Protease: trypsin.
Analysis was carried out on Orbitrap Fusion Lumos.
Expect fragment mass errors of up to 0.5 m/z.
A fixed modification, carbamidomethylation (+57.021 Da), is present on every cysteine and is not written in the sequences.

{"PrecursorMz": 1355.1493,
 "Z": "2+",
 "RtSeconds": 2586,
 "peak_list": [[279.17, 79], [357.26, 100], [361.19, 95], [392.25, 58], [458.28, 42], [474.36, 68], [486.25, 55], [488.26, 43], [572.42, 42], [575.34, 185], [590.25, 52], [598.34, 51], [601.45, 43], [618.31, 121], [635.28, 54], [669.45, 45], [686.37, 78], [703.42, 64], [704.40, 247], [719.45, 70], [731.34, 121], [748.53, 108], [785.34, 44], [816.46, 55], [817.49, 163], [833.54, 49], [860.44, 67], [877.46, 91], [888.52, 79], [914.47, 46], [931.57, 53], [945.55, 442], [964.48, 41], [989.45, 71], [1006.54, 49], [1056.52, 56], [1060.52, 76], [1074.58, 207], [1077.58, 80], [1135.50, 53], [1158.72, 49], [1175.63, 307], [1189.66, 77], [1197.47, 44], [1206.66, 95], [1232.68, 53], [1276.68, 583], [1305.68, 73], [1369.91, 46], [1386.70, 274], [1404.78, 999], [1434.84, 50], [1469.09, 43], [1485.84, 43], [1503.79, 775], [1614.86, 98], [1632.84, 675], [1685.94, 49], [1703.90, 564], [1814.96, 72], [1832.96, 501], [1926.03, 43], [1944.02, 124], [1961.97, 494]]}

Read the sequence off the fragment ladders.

The neutral mass is 2708.284 Da for the 2+ precursor at m/z 1355.1493.

Series: y; read from: C-terminus; start: water plus a proton (19.018):
y ion 361.19: +342.17 = a gap that could be R + W
y ion 474.36: +113.17 = L/I
y ion 575.34: +100.98 = T
y ion 704.40: +129.06 = E
y ion 817.49: +113.09 = L/I
y ion 888.52: +71.03 = A
y ion 945.55: +57.03 = G
y ion 1074.58: +129.03 = E
y ion 1175.63: +101.05 = T
y ion 1276.68: +101.05 = T
y ion 1404.78: +128.10 = K/Q
y ion 1503.79: +99.01 = V
y ion 1632.84: +129.05 = E
y ion 1703.90: +71.06 = A
y ion 1832.96: +129.06 = E
y ion 1961.97: +129.01 = E
Gap between the last y ion and the whole peptide (MH+): 747.32 = a stretch of undetermined residues

Stepping through the b ions from the N-terminus, beginning from a proton (1.007):
b2 279.17: +278.16 = a gap that could be D + Y, or F + M, or M + M(+15.99)
b3 392.25: +113.08 = L/I
b5 635.28: +243.03 = a gap that could be D + K/Q, or E + N, or G + W, or R + S
b6 748.53: +113.25 = L/I
b7 877.46: +128.93 = E
b8 1006.54: +129.08 = E
b9 1077.58: +71.04 = A
b10 1206.66: +129.08 = E
b11 1305.68: +99.02 = V

These singly charged ions give only part of the sequence: (278.16 Da)L(243.03 Da)LEEAEV(K/Q)TTEGALETL(342.17 Da). L stands for leucine or isoleucine, which have the same mass.

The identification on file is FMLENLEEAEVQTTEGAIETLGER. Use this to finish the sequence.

- FM: calculated 278.109, observed 278.16
- EN: calculated 243.086, observed 243.03
- GER: calculated 342.165, observed 342.17
Peptide mass: 2708.285 Da (calculated).

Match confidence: high
Peak labels: 1404.78 -> y13, 1503.79 -> y14, 1632.84 -> y15, 1276.68 -> y12, 1703.90 -> y16, 1832.96 -> y17, 1961.97 -> y18, 945.55 -> y9, 1175.63 -> y11, 1386.70 -> y13-H2O, 704.40 -> y6, 1074.58 -> y10, 575.34 -> y5, 817.49 -> y7, 1944.02 -> y18-H2O, 618.31 -> b5-NH3, 731.34 -> b6-NH3, 748.53 -> b6, 1614.86 -> y15-H2O, 1206.66 -> b10, 361.19 -> y3, 877.46 -> b7, 1077.58 -> b9, 279.17 -> b2, 888.52 -> y8, 686.37 -> y6-H2O, 1189.66 -> b10-NH3, 1060.52 -> b9-NH3, 1305.68 -> b11, 1814.96 -> y17-H2O, 989.45 -> b8-NH3, 474.36 -> y4, 860.44 -> b7-NH3, 392.25 -> b3, 1056.52 -> y10-H2O, 635.28 -> b5, 1685.94 -> y16-H2O, 1006.54 -> b8, 1158.72 -> y11-NH3, 1485.84 -> y14-H2O